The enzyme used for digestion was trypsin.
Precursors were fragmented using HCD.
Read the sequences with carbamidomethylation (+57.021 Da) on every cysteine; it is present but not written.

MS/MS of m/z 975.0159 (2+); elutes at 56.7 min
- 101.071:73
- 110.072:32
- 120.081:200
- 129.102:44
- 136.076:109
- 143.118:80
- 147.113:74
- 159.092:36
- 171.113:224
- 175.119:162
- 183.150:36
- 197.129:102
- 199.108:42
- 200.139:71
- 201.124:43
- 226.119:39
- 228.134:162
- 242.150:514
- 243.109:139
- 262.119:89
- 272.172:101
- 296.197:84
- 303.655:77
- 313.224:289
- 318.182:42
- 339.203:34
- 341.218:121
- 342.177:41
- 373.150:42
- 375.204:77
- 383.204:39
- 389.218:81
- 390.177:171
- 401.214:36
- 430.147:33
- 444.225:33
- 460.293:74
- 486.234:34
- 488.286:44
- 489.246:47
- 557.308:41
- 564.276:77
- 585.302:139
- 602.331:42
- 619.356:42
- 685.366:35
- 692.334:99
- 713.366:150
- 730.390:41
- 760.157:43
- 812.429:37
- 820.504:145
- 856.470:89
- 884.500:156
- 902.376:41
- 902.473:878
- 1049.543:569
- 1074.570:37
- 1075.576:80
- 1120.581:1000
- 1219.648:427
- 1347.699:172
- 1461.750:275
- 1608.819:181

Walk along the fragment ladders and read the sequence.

At charge 2+, a precursor m/z of 975.0159 gives a neutral mass of 1948.017 Da.

y series (read from the C-terminus; start 19.018, water plus a proton):
y1 175.119: +156.101 = R
y2 272.172: +97.053 = P
y3 401.214: +129.042 = a gap consistent with E
y4 564.276: +163.062 = Y
y5 692.334: +128.058 = Q
y7 902.473: +210.139 = perhaps L/I + P (order unknown)
y8 1049.543: +147.070 = F
y9 1120.581: +71.038 = A
y10 1219.648: +99.067 = V
y11 1347.699: +128.051 = Q
y12 1461.750: +114.051 = N
y13 1608.819: +147.069 = F
Last y ion to MH+: 340.21 = an unassigned stretch

b series from the N-terminal end, starting value H+ (1.007):
b2 171.113: +170.106 = perhaps A + V, or G + L/I (order unknown)
b3 242.150: +71.037 = A
b4 341.218: +99.068 = V
b5 488.286: +147.068 = F
b6 602.331: +114.045 = N
b7 730.390: +128.059 = Q

Reading, N- to C-terminus: [gap 170.106]AVFNQVAF[gap 210.139]QY[gap 129.042]PR (unresolved stretches are given as masses).

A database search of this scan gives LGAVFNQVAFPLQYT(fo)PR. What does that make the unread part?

The gap of 170.106 is LG, calculated 170.106.
The gap of 210.139 is PL, calculated 210.137.
The gap of 129.042 is T(fo), calculated 129.043.
Whole peptide: calculated 1948.021 Da, measured 1948.017.

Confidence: highly likely, 90%
Matched peaks:
101.071,Imm-Q
120.081,Imm-F
136.076,Imm-Y
143.118,a2
171.113,b2
175.119,y1
200.139,internal QV-CO
228.134,internal QV
242.150,b3
243.109,internal NQ
262.119,internal FN
272.172,y2
313.224,a4
318.182,internal AVF
339.203,internal PLQ
341.218,b4
342.177,internal NQV
375.204,internal GAVF
383.204,y3-H2O
390.177,internal FNQ
401.214,y3
460.293,a5
488.286,b5
489.246,internal VFNQ
564.276,y4
585.302,b6-NH3
602.331,b6
692.334,y5
713.366,b7-NH3
730.390,b7
812.429,b8-NH3
902.473,y7
1049.543,y8
1120.581,y9
1219.648,y10
1347.699,y11
1461.750,y12
1608.819,y13